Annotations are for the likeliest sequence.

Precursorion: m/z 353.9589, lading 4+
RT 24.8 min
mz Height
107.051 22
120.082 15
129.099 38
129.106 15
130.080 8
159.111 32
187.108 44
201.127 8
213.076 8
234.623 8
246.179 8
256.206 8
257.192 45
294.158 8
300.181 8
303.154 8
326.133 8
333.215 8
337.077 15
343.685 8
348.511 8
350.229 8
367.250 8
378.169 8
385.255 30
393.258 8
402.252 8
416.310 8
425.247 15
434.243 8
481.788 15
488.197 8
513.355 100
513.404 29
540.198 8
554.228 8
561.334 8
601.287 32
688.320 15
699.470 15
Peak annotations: {"416.31": "y3 +LRK", "513.36": "y4 +P", "699.47": "y6 +SV", "350.23": "y6++", "601.29": "b5", "129.11": "y1-H2O", "234.62": "b4-H2O++", "367.25": "internal PLR", "488.20": "internal KEDD"}
Proposed peptide: IKEDDISVPLRK - 90%
Monoisotopic mass: 1411.8035 Da
Share of listed intensity explained: 30%
Bond coverage: 4 of 11
Precursor neutral mass: 1411.806 Da
Residues whose order the peaks leave open: I1-D5, S7-V8, L10-K12

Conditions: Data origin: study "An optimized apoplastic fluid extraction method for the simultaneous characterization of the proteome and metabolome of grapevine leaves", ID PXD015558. Sample source (organism): Vitis vinifera. Experimental condition: material: leaf apoplastic fluid; extract: apoplastic proteins, methanol/ammonium acetate precipitated, in-gel trypsin digest. Proteolysis was carried out with trypsin. Mass spectrometer used: TripleTOF 6600.